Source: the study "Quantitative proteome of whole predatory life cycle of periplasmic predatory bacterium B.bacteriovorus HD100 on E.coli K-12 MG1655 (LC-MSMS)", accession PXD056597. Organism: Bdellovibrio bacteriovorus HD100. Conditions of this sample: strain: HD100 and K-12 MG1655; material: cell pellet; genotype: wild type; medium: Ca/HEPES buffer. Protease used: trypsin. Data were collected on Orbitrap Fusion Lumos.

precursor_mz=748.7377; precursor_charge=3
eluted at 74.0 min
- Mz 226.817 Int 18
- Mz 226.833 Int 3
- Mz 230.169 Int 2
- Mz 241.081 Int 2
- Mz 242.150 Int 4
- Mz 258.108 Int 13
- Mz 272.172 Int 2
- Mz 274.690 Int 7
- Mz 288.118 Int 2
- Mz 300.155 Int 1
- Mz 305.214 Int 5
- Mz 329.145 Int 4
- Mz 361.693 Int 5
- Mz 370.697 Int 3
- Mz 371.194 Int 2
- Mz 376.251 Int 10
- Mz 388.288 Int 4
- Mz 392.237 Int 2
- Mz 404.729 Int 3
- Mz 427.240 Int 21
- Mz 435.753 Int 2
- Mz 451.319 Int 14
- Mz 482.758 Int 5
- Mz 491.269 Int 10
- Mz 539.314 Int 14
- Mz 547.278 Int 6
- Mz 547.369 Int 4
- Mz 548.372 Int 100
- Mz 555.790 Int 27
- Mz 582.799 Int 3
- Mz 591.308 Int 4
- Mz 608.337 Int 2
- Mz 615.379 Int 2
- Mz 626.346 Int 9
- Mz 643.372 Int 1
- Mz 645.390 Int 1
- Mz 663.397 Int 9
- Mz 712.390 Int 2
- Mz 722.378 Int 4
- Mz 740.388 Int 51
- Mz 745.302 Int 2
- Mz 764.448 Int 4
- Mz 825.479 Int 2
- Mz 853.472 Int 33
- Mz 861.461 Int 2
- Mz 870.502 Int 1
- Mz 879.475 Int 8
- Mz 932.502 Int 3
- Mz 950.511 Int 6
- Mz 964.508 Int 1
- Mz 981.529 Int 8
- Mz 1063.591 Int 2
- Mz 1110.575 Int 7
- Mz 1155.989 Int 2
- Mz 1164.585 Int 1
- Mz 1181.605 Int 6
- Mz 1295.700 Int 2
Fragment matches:
- 242.15: int. LQ
- 258.11: int. QE
- 274.69: y2(2+)
- 288.12: int. ADT
- 300.16: int. LAD
- 305.21: whole tag
- 329.15: int. QEA
- 371.19: int. LQE
- 376.25: b1
- 451.32: y1
- 539.31: b2
- 548.37: y2
- 608.34: b3-18
- 626.35: b3
- 645.39: y3-18
- 663.40: y3
- 712.39: a4
- 722.38: b4-18
- 740.39: b4
- 764.45: y4
- 825.48: a5
- 853.47: b5
- 861.46: y5-18
- 879.48: y5
- 932.50: y6-18
- 950.51: y6
- 964.51: b6-17
- 981.53: b6
- 1063.59: y7
- 1110.58: b7
- 1164.59: b8-17
- 1181.61: b8
Top candidate: [TMTpro]-AYSNLQEALADTDPK[TMTpro] (confidence 99%)
Modifications: a TMTpro tag on the N-terminus and a TMTpro tag on K15; Calculated mass: 2243.1931 Da; Bond coverage: 14 of 14; Protein's organism: Bdellovibrio bacteriovorus; Order taken from the database: none